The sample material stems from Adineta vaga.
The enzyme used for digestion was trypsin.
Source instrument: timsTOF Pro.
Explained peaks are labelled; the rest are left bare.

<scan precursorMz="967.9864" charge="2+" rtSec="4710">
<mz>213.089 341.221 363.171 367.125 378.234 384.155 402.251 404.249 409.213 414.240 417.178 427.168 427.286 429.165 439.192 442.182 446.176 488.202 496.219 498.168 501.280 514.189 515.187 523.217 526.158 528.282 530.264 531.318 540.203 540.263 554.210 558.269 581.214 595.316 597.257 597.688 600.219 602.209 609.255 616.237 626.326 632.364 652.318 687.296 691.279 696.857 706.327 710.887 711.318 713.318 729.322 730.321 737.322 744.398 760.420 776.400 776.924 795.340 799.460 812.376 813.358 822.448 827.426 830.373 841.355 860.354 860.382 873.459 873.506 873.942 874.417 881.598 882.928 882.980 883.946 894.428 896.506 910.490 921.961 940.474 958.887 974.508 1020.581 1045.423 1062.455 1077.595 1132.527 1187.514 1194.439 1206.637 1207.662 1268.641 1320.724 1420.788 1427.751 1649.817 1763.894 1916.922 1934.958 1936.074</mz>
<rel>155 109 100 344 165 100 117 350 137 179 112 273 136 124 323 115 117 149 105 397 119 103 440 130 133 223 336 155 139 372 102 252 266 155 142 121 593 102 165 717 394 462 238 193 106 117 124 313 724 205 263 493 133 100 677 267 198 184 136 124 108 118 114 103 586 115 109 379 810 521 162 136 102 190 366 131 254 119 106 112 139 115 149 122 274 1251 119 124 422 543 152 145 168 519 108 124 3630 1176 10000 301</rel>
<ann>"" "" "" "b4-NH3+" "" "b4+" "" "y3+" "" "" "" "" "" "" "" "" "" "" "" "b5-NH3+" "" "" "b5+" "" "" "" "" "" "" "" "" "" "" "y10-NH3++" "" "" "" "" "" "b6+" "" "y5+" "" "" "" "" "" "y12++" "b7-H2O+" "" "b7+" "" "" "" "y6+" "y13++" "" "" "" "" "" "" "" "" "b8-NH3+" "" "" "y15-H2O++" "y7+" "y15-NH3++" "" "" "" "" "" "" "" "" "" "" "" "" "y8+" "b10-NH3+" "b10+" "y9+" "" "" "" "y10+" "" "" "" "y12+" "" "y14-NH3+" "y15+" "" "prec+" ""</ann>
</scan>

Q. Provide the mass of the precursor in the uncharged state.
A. 1933.958 Da, found by subtracting 1.00728 from the m/z and multiplying the difference by 2.

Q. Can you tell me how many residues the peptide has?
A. The peptide is 17 residues long.

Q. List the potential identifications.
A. GNPDMTLEGFIQEVEKK
Estimated confidence: 0.99

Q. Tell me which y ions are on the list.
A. y3, y5, y6, y7, y8, y9, y10, y12, y13 and y15.

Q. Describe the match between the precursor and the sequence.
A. That is an error of +6.6 ppm, since the calculated m/z is 967.9800.

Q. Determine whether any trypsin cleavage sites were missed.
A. 1 skipped, after K16.